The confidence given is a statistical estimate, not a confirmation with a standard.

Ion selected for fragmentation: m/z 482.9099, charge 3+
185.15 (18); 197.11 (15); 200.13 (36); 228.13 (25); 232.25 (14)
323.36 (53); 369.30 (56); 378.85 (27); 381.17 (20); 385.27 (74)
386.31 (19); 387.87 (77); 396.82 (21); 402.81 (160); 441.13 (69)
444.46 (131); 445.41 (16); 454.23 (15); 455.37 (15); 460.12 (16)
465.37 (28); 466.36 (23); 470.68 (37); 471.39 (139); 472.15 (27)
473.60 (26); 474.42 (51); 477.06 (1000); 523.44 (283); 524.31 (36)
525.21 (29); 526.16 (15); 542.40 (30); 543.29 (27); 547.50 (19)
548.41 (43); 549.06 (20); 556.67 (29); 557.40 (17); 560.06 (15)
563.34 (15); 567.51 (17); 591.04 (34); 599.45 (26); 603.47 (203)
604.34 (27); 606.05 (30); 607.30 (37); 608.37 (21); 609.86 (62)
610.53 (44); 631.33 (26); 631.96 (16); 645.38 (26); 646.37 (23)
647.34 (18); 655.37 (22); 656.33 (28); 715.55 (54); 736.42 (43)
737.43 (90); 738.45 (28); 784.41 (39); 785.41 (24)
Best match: QIC[+57.0215]SALEYLHGR 99%
Modified residues: carbamidomethylation on C3
Molecular formula: C62H99N19O19S
Backbone bonds with an ion: 6 of 11
Measured neutral mass: 1445.708 Da
Residues the ladder does not order: Q1-I2, S4-A5, Y8-L9, H10-R12
Assignments:
* 369.30 = y3
* 387.87 = y6^2
* 402.81 = y10^3
* 444.46 = y7^2
* 477.06 = parent-H2O^3
* 523.44 = y9^2
* 603.47 = y10^2
* 645.38 = y5

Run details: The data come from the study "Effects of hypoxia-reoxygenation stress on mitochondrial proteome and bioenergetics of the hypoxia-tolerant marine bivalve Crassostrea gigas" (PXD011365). organism=Magallana gigas. The sample: material: gill mitochondria; extract: phosphoprotein-enriched mitochondrial proteins. Digestion of the proteins employed trypsin. Fragments were measured at unit resolution, so match them within 0.5 m/z.